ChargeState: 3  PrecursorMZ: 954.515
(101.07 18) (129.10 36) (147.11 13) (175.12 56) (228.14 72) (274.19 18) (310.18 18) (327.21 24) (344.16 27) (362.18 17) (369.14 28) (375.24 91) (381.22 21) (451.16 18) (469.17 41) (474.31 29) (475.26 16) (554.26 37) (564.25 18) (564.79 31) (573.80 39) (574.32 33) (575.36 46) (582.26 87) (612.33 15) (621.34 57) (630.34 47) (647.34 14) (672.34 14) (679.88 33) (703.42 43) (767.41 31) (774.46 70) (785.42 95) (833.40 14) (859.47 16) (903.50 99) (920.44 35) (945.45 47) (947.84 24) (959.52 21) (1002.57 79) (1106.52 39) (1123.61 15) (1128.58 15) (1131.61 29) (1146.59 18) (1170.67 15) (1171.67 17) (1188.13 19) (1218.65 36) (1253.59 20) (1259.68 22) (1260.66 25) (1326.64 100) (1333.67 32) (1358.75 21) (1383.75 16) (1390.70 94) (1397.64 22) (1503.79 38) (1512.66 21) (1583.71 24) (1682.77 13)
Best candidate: EAQTNKIPYTLVLGDSEVEAQTVTVR
Est. probability: 99%
Chemical formula: C124H205N33O44 | Theoretical neutral mass: 2860.4818 Da | Bond coverage: 18 of 25 | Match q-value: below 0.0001 | Protein's organism: Leuconostoc gelidum | Neutral mass: 2860.523 Da | Residues the ladder does not order: E1-K6, P8-T10
Identified fragments: y1 at 175.12, y2 at 274.19, y3 at 375.24, y4 at 474.31, y5 at 575.36, y6 at 703.42, y7 at 774.46, y8 at 903.50, y9 at 1002.57, y10 at 1131.61, y11 at 1218.65, y12 at 1333.67, y13 at 1390.70, y14 at 1503.79, b6 at 672.34, b7 at 785.42, b10 at 1146.59, b10++ at 573.80, b11 at 1259.68, b11++ at 630.34, b12 at 1358.75, b12++ at 679.88, b7-H2O at 767.41, b10-H2O at 1128.58, b10-H2O++ at 564.79, b11-H2O++ at 621.34, QTN internal at 344.16, PYT internal at 362.18, Imm-Q at 101.07

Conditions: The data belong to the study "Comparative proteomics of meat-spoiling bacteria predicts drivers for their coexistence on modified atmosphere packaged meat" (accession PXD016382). Sample details: material: bacterial cells; medium: meat simulation medium; time: exponential growth phase. Proteins were subjected to digestion with trypsin. Mass spectrometer: Q Exactive HF-X. Fragmentation method: HCD.